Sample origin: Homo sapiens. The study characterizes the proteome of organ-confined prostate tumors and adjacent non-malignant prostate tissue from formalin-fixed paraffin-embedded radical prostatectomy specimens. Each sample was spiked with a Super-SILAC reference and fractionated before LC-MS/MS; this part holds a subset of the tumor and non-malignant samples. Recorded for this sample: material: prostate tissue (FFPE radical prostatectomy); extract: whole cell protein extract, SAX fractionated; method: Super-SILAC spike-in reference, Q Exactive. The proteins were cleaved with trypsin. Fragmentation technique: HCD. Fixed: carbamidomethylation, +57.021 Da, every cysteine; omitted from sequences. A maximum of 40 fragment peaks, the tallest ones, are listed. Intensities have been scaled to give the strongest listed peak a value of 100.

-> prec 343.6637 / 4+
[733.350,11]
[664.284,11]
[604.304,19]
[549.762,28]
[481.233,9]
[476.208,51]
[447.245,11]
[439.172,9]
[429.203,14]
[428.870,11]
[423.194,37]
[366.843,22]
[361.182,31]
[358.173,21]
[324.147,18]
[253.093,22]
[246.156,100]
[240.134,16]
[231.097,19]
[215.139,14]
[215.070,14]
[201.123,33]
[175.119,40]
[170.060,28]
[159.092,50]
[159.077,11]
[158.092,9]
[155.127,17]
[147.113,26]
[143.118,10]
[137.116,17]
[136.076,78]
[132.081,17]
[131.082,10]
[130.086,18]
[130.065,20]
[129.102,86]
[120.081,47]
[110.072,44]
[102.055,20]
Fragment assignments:
175.119  y1
246.156  y2
361.182  y3
476.208  y4
604.304  y5
733.350  y6
481.233  y8^2
549.762  y9^2
366.843  y9^3
428.870  y10^3
158.092  y1-NH3
358.173  y6-H2O^2
253.093  internal-HD
324.147  internal-WH
439.172  internal-WHD
102.055  immonium E
110.072  immonium H
159.092  immonium W
429.203  y10^3+i
Best hit: SWHDIEKDN[Deamidated]AR
Confidence: very high, 99%
Error: +3.1 ppm
Intensity explained: 49%
Bonds covered: 9 of 10
Source protein: Protein transport protein Sec23B (SEC23B, Q15437)
Protein positions: 314-324
Precursor neutral mass: 1370.626 Da